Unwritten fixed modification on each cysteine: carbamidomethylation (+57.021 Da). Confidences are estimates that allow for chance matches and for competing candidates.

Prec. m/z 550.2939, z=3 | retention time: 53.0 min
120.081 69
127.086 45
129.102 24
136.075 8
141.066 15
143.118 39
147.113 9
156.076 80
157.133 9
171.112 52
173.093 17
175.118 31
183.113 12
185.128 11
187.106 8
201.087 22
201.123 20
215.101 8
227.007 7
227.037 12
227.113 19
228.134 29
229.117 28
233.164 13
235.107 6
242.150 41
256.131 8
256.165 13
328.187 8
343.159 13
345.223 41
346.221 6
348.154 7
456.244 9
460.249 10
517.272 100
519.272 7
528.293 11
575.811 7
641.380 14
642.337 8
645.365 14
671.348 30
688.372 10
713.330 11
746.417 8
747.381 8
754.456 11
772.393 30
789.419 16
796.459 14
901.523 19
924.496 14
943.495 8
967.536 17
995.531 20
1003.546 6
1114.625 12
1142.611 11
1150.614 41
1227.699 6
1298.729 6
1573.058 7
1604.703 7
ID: no confident match
Measured neutral mass: 1647.860 Da

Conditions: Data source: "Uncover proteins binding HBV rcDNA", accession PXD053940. Sample species: Homo sapiens. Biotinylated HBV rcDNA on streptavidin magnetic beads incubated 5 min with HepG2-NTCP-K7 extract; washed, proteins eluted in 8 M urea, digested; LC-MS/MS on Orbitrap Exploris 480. The sample: strain: HepG2-NTCP-K7; material: cell extract; time: 5 min; extract: streptavidin bead pull-down, urea elution. For digestion, trypsin was used. The instrument was Orbitrap Exploris 480, and the fragmentation method was HCD.